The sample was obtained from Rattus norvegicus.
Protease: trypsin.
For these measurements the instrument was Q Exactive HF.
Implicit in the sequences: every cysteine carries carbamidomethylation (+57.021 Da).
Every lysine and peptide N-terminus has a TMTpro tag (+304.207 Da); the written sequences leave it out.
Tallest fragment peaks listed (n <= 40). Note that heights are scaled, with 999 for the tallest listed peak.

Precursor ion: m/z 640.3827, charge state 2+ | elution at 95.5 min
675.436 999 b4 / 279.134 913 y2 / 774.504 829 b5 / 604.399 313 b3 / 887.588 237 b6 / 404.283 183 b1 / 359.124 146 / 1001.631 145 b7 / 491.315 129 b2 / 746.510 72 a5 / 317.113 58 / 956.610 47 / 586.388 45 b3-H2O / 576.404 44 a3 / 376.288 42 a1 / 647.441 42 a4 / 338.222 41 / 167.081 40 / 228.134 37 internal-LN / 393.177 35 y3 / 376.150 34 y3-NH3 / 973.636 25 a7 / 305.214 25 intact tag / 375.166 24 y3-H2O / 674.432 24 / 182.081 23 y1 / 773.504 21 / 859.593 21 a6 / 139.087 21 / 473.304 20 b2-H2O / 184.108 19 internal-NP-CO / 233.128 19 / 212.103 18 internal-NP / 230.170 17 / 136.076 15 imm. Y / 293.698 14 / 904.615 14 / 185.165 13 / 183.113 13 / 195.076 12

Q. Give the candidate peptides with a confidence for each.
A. VSLAVLNPY
Assignment confidence: firm, 99%

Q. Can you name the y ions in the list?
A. y1, y2 and y3.

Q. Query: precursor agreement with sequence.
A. Theoretical m/z 640.3827; mass error 0.0 ppm.

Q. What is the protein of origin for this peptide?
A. ATP synthase peripheral stalk subunit OSCP, mitochondrial (Atp5po, Q06647), residues 74 to 82 (shared; other genes: 1).

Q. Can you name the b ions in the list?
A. b1, b2, b3, b4, b5, b6 and b7.